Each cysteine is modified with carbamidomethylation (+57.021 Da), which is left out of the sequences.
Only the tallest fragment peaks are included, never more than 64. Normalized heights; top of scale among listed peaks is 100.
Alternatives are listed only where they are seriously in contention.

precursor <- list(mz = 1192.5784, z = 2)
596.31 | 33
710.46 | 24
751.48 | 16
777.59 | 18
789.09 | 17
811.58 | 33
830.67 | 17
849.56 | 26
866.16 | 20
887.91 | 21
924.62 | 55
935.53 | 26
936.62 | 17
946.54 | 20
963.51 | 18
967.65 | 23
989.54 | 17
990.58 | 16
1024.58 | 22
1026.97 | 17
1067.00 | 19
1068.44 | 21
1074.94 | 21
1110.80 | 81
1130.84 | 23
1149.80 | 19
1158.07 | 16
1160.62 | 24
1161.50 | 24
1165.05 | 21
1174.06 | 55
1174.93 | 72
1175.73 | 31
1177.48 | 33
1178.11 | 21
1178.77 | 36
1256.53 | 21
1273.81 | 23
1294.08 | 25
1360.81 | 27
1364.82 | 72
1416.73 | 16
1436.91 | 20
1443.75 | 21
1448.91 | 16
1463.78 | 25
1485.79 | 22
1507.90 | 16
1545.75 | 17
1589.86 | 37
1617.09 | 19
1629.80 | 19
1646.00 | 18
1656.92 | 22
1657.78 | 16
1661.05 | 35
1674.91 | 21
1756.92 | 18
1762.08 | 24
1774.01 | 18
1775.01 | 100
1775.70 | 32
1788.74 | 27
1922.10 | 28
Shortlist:
1. TDFVFNANDSYWLTNPAAPLK 99%
Modifications: none; Formula: C111H158N26O33; Cleavages seen: 11 of 20; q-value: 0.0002; Protein match: Penicillin acylase family protein (MXAN_2906, Q1D8A6); Residues: 494-514; Organism: Myxococcus xanthus; Neutral mass: 2383.142 Da; Order taken from the database: T1-V4, N8-D9, P16-K21
Assignments: y6 = 596.31; y7 = 710.46; y8 = 811.58; y9 = 924.62; y10 = 1110.80; y11 = 1273.81; y12 = 1360.81; y14 = 1589.86; y15 = 1661.05; y16 = 1775.01; y17 = 1922.10; b9 = 1024.58; b14 = 1674.91; b15 = 1788.74; y16-H2O = 1756.92; b7-H2O = 777.59; b11-H2O = 1256.53; b12-NH3 = 1443.75; b14-H2O = 1656.92

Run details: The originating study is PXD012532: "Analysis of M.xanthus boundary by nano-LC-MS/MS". The sample originates from Myxococcus xanthus DK 1622. Proteomics of Myxococcus xanthus colony boundaries formed between wild-type DK1622 and the incompatible immunity mutant ΔMXAN_0049 on agar plates. Cells from the boundary zone are compared with cells from non-boundary interaction zones (DK1622 against DK1622 and ΔMXAN_0049 against ΔMXAN_0049), with three biological replicates each. Sample details: strain: DK1622; material: colony cells from interaction zone; medium: CTT agar (1.5%); pairing: wild type with wild type (non-boundary); genotype: wild type. Peptides were produced with trypsin as the protease. Instrument: LTQ Orbitrap Velos; fragmentation: CID. Low-resolution MS/MS; allow 0.5 m/z on fragment masses.